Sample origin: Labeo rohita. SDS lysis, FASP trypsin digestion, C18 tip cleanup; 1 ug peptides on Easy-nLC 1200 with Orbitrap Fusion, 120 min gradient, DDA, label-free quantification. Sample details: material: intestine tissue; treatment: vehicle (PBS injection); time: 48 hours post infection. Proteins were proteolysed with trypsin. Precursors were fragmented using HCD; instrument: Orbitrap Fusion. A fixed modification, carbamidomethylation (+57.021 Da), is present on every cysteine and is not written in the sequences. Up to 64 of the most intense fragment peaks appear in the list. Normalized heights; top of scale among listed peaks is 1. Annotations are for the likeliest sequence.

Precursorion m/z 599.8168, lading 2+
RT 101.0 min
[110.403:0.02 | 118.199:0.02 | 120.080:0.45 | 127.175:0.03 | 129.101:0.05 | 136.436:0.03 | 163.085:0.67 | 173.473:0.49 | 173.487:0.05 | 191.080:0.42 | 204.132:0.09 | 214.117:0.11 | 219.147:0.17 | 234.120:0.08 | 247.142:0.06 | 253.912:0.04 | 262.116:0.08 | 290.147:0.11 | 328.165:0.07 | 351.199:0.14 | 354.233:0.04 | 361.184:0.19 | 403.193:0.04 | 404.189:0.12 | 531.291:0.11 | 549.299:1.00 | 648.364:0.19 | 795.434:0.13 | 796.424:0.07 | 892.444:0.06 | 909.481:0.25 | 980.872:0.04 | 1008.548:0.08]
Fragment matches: 549.299 y5, 163.085 a1, 120.080 F immonium, 191.080 b1, 909.481 y8, 648.364 y6, 361.184 int. VNF, 219.147 int. FV-28, 351.199 y3, 795.434 y7, 404.189 b3, 214.117 int. VN, 531.291 y5-18, 290.147 b2, 204.132 y2, 1008.548 y9, 262.116 int. NF, 234.120 int. NF-28, 892.444 y8-17, 247.142 int. FV, 129.101 y1-18, 403.193 int. PTFG
Best hit: [Carbamyl]-FVNFVPTFGK
Certainty: 0.90
Mods: carbamylation on the N-terminus | Chemical formula: C59H83N13O14 | Calculated mass: 1197.6182 Da | Error: +0.7 ppm | Backbone bonds with an ion: 7 of 9 | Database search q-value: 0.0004 | Observed mass: 1197.619 Da | Stretches of unproven order: P6-T7, G9-K10